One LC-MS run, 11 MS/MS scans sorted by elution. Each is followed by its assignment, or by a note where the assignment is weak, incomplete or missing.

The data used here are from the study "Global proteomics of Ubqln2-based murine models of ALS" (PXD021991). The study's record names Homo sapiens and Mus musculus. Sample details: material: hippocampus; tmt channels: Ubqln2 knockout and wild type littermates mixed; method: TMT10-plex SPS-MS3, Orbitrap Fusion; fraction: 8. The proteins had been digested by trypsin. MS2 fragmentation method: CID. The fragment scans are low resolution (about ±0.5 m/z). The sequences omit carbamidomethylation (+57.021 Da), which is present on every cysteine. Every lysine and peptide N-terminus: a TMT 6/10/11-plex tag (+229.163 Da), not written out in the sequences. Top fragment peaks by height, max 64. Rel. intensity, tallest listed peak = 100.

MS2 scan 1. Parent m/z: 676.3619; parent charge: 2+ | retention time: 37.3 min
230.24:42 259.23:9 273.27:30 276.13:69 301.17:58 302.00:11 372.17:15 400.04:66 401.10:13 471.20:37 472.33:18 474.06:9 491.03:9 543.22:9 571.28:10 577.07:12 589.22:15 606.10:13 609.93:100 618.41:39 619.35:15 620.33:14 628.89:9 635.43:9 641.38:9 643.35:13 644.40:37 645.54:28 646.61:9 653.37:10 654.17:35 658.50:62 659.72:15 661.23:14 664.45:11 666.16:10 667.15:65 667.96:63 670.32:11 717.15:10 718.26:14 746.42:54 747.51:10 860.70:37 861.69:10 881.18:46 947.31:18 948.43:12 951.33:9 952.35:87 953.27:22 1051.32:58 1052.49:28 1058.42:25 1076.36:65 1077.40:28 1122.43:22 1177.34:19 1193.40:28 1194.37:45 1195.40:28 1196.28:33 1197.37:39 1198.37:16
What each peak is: a1 at 273.27; y2 at 276.13; b1 at 301.17; a2 at 372.17; b2 at 400.04; b2 iso1 at 401.10; b3 at 471.20; y4-H2O at 474.06; y5-NH3 at 589.22; y5 at 606.10; b4 at 618.41; b4 iso1 at 619.35; prec-H2O^2+ at 667.15; y6-NH3 at 717.15; b5 at 746.42; b5 iso1 at 747.51; y7 at 881.18; b7 at 947.31; b7 iso1 at 948.43; y8 at 952.35; y8 iso1 at 953.27; y9 at 1051.32; y9 iso1 at 1052.49; b8-H2O at 1058.42; b8 at 1076.36; b8 iso1 at 1077.40; b9 at 1177.34
Top candidate: AVAFQNSQ(+0.98)TR (80%); else AVAFQN(+0.98)SQTR (20%)
The peaks do not settle the modification site.

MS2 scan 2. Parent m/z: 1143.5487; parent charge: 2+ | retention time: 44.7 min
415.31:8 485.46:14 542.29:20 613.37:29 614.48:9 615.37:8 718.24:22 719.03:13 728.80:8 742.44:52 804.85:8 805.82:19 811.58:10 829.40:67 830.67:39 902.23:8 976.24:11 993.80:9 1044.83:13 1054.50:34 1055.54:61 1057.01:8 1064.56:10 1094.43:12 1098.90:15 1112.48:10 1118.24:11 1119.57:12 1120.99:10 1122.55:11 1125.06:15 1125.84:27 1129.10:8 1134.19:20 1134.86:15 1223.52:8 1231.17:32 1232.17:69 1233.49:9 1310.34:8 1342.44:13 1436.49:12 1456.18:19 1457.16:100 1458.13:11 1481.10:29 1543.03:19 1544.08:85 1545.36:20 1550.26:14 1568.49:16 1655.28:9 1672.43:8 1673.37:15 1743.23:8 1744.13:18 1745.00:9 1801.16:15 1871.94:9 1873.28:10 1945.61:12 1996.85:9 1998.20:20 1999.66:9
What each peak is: b3 at 485.46; b4 at 542.29; b5 at 613.37; b5 iso1 at 614.48; y6 at 718.24; y14^2+ at 728.80; b6 at 742.44; b7-H2O at 811.58; b7 at 829.40; y8-NH3 at 902.23; y9 at 976.24; b9 at 1054.50; prec-H2O^2+ at 1134.19; y12 at 1231.17; y13-NH3 at 1342.44; y16 at 1672.43; y19 at 1871.94
Top candidate: LAAGAESPQPASGNSPSEDDR isolated at M+1 (99%)
Monoisotopic mass: 2284.0770 Da

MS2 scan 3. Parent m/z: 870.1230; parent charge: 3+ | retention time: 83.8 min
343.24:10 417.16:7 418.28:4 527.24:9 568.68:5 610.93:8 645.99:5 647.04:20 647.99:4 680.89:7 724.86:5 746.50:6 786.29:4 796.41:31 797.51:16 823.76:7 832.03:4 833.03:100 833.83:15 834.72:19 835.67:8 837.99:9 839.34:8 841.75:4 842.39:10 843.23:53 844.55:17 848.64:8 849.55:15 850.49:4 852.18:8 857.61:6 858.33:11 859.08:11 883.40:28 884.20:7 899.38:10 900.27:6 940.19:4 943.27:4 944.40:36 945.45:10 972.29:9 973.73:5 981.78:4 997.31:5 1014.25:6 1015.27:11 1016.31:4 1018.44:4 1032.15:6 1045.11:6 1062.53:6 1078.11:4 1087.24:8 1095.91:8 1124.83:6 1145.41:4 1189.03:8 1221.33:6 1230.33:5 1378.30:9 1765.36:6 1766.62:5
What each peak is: b1 at 343.24; b3 at 527.24; y6 at 647.04; y6 iso1 at 647.99; b12-H2O^2+ at 680.89; b6 at 796.41; b15-H2O^2+ at 823.76; b15^2+ at 833.03; a7 at 839.34; y8 at 843.23; b7-H2O at 849.55; b7-H2O iso1 at 850.49; b16^2+ at 883.40; y9 at 944.40; y9 iso1 at 945.45; b18-H2O^2+ at 972.29; y10-H2O at 997.31; y10 at 1015.27; y10 iso1 at 1016.31; b20^2+ at 1095.91; b22^2+ at 1189.03; y12 at 1230.33
Top candidate: LPSPTAAPQQSASQATPVTQGQ(+0.98)GR (70%); else LPSPTAAPQQSASQATPVTQ(+0.98)GQGR (20%); else none of these (10%)
The peaks do not settle the modification site.

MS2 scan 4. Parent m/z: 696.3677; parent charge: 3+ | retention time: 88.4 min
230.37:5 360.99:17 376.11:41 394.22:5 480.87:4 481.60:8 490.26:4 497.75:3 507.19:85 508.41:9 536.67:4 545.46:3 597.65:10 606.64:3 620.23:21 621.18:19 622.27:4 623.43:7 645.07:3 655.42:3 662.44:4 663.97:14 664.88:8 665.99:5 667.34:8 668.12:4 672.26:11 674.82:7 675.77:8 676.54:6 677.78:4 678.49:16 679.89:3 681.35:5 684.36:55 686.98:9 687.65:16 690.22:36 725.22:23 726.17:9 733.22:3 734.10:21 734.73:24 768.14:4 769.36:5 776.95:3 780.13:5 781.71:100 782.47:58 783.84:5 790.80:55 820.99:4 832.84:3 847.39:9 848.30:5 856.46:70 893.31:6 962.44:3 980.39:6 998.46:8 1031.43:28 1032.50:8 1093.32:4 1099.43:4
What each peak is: none made
Top candidate: no peptide assigned

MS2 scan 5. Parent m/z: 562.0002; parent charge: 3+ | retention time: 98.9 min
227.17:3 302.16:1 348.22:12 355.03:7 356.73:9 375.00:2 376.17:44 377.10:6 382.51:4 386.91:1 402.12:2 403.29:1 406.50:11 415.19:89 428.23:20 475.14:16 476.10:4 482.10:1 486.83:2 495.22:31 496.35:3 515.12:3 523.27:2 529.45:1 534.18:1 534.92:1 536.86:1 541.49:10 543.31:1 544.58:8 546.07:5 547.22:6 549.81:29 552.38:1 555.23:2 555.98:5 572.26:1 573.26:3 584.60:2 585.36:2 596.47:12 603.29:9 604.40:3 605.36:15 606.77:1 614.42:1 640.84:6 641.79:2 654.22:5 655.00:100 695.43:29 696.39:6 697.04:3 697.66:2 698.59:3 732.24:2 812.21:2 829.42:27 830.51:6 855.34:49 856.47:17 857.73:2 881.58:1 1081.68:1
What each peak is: b5^2+ at 348.22; y1 at 376.17; y1 iso1 at 377.10; y5-H2O^2+ or y5-NH3^2+ at 406.50; y5^2+ at 415.19; b6^2+ at 428.23; y2 at 475.14; y2 iso1 at 476.10; y6^2+ at 495.22; b8^2+ at 541.49; y7^2+ at 544.58; prec-H2O^3+ at 555.98; b4 or b9-H2O^2+ at 596.47; y3 at 603.29; y3 iso1 at 604.40; b9^2+ at 605.36; b10^2+ at 655.00; b5 at 695.43; b5 iso1 at 696.39; y5 at 829.42; y5 iso1 at 830.51; b6 at 855.34; b6 iso1 at 856.47
Top candidate: VAPVVCPEQVK (99%)
Monoisotopic mass: 1682.9795 Da

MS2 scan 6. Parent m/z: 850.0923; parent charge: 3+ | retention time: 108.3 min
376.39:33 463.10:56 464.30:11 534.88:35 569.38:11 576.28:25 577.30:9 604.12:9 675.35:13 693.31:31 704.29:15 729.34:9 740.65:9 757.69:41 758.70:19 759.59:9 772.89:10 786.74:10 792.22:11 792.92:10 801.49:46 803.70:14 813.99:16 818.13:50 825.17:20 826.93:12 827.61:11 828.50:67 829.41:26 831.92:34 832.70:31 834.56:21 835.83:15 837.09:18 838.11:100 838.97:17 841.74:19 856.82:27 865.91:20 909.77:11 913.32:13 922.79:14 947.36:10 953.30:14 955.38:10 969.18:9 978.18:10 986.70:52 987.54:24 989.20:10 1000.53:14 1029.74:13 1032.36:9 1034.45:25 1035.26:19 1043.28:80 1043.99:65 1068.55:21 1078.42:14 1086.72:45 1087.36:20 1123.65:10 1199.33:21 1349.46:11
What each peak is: y1 at 376.39; y2 at 463.10; b8^2+ at 534.88; b3 at 569.38; y3 at 576.28; y3 iso1 at 577.30; y10^2+ at 675.35; b11^2+ at 693.31; y4 at 704.29; y11^2+ at 740.65; b12^2+ at 757.69; b13^2+ at 801.49; y5 at 818.13; b14-H2O^2+ at 856.82; b14^2+ at 865.91; b15^2+ at 922.79; y6 at 947.36; b7 at 953.30; y15^2+ at 955.38; b16^2+ at 986.70; y7 at 1034.45; y7 iso1 at 1035.26; b17^2+ at 1043.28; b8 at 1068.55; b18^2+ at 1086.72; b9 at 1199.33; y10 at 1349.46
Top candidate: SHN(+0.98)ASIIDMGEESENQLSK (90%)
Monoisotopic mass: 2547.2528 Da

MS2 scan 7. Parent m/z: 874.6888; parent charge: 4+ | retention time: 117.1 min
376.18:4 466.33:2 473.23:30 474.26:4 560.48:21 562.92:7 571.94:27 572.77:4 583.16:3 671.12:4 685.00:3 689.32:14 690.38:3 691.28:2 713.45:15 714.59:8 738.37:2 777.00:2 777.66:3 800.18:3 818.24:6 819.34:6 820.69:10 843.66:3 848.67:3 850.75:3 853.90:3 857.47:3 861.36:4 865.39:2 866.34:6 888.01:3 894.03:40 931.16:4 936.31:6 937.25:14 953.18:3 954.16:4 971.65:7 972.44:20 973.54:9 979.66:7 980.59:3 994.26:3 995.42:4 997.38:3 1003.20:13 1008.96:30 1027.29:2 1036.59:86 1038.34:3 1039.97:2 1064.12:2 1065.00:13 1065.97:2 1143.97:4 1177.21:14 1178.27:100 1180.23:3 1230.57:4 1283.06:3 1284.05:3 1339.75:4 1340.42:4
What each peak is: y1 at 376.18; y2 at 473.23; y2 iso1 at 474.26; y8^2+ at 571.94; y4 at 689.32; y4 iso1 at 690.38; y11^2+ at 713.45; y21^3+ at 820.69; b7 at 936.31; b17^2+ at 972.44; y16^2+ at 995.42; b19^2+ at 1065.00; b21^2+ at 1177.21; b23^2+ at 1283.06; b24^2+ at 1339.75
Top candidate: SASMNESTPTGITDHIAQGPEPNLEESPK (99%)
Monoisotopic mass: 3494.7241 Da

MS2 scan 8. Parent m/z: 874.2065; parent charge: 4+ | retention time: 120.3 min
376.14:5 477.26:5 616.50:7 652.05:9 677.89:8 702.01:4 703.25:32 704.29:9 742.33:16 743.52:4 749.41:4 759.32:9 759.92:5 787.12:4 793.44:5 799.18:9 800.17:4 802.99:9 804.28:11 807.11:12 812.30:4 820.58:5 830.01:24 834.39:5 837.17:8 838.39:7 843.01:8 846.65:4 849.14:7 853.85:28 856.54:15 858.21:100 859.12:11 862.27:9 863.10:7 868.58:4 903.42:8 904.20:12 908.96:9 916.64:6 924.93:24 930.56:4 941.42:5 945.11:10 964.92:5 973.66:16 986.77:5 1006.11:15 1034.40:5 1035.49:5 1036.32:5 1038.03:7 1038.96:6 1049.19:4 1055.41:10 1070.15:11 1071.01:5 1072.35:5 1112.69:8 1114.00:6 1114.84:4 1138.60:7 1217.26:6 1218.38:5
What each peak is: y1 at 376.14; y2 at 477.26; b10^2+ at 677.89; y4 at 703.25; y4 iso1 at 704.29; b11^2+ at 742.33; y11^2+ at 802.99; b12^2+ at 807.11; b14^2+ at 945.11; y15^2+ at 1070.15; y16^2+ at 1138.60; b20^2+ at 1217.26
Top candidate: TPTGNVWMTHEEM(+15.99)ESLTAATKPETK isolated at M+1 (98%)
Monoisotopic mass: 3491.7885 Da

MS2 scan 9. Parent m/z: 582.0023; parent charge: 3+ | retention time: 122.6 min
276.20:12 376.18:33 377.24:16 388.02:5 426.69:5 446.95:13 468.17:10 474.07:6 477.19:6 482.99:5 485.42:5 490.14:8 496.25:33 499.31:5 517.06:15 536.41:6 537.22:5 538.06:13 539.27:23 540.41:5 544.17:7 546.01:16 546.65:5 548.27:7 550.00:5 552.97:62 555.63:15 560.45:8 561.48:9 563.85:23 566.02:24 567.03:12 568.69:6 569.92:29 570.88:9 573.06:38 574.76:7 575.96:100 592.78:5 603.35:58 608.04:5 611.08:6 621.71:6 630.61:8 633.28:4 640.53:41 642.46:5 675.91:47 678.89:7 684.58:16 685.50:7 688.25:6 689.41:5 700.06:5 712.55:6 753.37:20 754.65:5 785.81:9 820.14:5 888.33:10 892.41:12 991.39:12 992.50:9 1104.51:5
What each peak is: y1 at 376.18; y5^2+ at 426.69; b6^2+ at 446.95; b7^2+ at 496.25; y2 at 539.27; y2 iso1 at 540.41; b8^2+ at 552.97; y7^2+ at 566.02; prec-H2O^3+ at 575.96; b9^2+ at 603.35; b10-H2O^2+ at 675.91; y4 at 753.37; b6 at 892.41; b7 at 991.39; b8 at 1104.51
Top candidate: AAIEN(+0.98)YVLTYK (95%)
Monoisotopic mass: 1742.9860 Da

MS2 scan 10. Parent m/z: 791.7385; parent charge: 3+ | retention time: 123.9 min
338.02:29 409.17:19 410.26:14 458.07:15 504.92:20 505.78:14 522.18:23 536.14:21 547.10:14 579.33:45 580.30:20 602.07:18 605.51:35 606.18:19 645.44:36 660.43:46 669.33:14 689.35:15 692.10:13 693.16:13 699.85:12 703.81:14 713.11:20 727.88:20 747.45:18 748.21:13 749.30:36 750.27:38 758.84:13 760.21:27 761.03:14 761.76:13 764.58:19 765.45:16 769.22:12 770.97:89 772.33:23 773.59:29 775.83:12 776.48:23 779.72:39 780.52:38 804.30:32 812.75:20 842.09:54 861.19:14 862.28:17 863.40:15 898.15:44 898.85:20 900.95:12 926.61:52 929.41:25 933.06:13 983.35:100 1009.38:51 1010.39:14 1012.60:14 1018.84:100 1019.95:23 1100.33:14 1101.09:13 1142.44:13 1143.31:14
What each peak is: y2 at 338.02; y3 at 409.17; y4 at 522.18; y5 at 579.33; y5 iso1 at 580.30; b4 at 602.07; b12-H2O^2+ at 660.43; b12^2+ at 669.33; b5 at 689.35; y7 at 749.30; b6-H2O at 772.33; b15^2+ at 812.75; b7 at 861.19; y8 at 862.28; b17^2+ at 898.15; b18^2+ at 926.61; b19^2+ at 983.35; b20-H2O^2+ at 1009.38; b20^2+ at 1018.84; b21^2+ at 1100.33
Top candidate: SN(+0.98)VASTAACSSASSLGLGLAYR (85%); else none of these (15%)
Monoisotopic mass: 2372.1845 Da

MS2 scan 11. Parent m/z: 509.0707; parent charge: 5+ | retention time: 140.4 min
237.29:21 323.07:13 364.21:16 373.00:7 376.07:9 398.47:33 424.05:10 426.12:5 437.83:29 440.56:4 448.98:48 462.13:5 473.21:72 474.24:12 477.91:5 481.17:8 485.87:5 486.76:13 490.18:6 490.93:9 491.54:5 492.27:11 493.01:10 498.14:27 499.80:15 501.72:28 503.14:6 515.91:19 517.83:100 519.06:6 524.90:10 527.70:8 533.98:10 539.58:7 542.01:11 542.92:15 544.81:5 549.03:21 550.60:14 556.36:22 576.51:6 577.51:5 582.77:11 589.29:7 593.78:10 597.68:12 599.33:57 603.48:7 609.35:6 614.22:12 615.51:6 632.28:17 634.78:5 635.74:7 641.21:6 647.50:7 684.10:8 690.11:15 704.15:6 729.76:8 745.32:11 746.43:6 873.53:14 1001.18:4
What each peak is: y2^2+ at 237.29; y1 at 376.07; y5^2+ at 398.47; y6^2+ at 448.98; y2 at 473.21; y2 iso1 at 474.24; y7^2+ at 542.01; b3-H2O at 614.22; b3 at 632.28; b11^2+ at 729.76; b4 at 745.32; b4 iso1 at 746.43; b13^2+ at 873.53
Top candidate: EWSLESSPAQNWTPPQPK isolated at M+1 (99%)
Monoisotopic mass: 2539.3113 Da